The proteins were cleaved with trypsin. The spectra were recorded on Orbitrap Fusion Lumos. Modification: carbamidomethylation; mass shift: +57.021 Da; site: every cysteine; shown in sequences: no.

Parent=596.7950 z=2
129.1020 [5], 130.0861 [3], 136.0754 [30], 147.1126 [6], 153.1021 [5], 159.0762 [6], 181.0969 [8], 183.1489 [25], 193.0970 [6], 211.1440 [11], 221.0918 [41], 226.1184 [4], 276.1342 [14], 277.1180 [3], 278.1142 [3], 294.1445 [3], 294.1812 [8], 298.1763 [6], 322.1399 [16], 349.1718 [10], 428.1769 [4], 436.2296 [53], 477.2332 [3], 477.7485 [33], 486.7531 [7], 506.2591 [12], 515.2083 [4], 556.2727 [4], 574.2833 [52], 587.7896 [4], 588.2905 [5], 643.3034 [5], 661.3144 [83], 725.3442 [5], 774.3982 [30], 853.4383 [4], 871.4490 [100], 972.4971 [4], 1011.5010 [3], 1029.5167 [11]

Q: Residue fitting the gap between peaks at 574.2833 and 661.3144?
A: The peaks are 87.0311 apart, matching serine (S) with residue mass 87.0320.

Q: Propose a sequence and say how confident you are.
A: YGTPISPQSDK
Conf.: very strong, 99%
Lower-ranked matches: none close

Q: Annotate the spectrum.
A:
147.1126	y1+
349.1718	y3+
477.2332	y4+
574.2833	y5+
661.3144	y6+
774.3982	y7+
871.4490	y8+
436.2296	y8++
972.4971	y9+
486.7531	y9++
1029.5167	y10+
221.0918	b2+
322.1399	b3+
129.1020	y1-H2O+
130.0861	y1-NH3+
556.2727	y5-H2O+
643.3034	y6-H2O+
853.4383	y8-H2O+
477.7485	y9-H2O++
1011.5010	y10-H2O+
506.2591	y10-H2O++
193.0970	a2+
294.1445	a3+
587.7896	p-H2O++
159.0762	int(GT)
183.1489	int(PI-CO)
211.1440	int(PI)
226.1184	int(PQ)
298.1763	int(PIS)
428.1769	int(PQSD)
136.0754	immonium Y
588.2905	p-H2O++ 13C